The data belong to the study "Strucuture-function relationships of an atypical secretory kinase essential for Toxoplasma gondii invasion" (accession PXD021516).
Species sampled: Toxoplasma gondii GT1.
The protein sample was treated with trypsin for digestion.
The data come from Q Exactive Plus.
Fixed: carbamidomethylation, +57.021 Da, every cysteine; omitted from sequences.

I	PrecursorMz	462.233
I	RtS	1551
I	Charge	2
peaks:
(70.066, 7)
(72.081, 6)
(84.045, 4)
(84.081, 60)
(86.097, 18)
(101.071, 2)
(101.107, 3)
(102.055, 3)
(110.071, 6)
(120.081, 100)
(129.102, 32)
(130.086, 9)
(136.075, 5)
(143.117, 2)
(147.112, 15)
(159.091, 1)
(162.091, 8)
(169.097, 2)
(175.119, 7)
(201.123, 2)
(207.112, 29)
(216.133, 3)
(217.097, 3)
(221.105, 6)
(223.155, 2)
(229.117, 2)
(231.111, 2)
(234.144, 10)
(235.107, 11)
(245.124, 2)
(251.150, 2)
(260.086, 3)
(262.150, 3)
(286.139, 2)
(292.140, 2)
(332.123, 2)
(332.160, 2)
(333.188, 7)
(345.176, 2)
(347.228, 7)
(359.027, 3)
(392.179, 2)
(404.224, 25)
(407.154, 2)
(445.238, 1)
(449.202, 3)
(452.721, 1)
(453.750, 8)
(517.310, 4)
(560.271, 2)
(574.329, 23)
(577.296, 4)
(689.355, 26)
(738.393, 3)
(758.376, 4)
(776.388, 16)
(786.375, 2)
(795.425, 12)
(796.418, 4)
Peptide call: FSDGLAASR
Chance of being right: 0.99
Monoisotopic mass: 922.4508 Da | Matched intensity: 53% | Protein match: Histidine--tRNA ligase, cytoplasmic (TGGT1_280600, S7W2N3) | Protein positions: 563-571 | Protein's organism: Toxoplasma gondii | Measured neutral mass: 922.451 Da | Residues the ladder does not order: none
Fragment matches:
86.097 → imm. L/I
120.081 → imm. F
175.119 → y1
207.112 → a2
217.097 → b2-H2O
235.107 → b2
245.124 → y2-NH3
260.086 → internal SDG
262.150 → y2
286.139 → internal DGL
332.123 → b3-H2O
333.188 → y3
404.224 → y4
407.154 → b4
517.310 → y5
574.329 → y6
689.355 → y7
758.376 → y8-H2O
776.388 → y8